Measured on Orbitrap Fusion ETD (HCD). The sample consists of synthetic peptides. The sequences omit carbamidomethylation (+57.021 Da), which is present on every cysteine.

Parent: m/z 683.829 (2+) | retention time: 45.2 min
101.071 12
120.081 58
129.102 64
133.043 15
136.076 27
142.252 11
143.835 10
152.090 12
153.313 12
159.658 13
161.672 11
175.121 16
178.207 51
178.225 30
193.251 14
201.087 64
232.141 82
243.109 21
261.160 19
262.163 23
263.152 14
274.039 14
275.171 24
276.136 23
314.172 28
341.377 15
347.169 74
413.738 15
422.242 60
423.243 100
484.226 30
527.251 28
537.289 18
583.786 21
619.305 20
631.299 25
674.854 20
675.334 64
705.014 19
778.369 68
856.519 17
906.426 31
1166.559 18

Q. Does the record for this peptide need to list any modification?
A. Yes, list deamidation on N9.

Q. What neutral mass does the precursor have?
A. It comes to 1365.643 Da, via (m/z − 1.00728) × 2.

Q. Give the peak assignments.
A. 175.121 -> y(1) | 232.141 -> y(2) | 347.169 -> y(3) | 484.226 -> y(4) | 631.299 -> y(5) | 778.369 -> y(6) | 906.426 -> y(7) | 527.251 -> y(8)^2+ | 1166.559 -> y(9) | 583.786 -> y(9)^2+ | 619.305 -> y(10)^2+ | 201.087 -> b(2) | 314.172 -> b(3) | 261.160 -> int(LF) | 276.136 -> int(FQ) | 101.071 -> Q immonium | 120.081 -> F immonium

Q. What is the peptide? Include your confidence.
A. EALFQFFHN[Deamidated]GR [99%]

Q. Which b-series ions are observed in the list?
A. b2 and b3.

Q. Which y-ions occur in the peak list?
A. y1, y2, y3, y4, y5, y6, y7, y8, y9 and y10.

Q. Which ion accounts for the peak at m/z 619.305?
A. The peak at m/z 619.305 belongs to y(10)^2+, i.e. the last 10 residues (ALFQFFHNGR), charge 2+.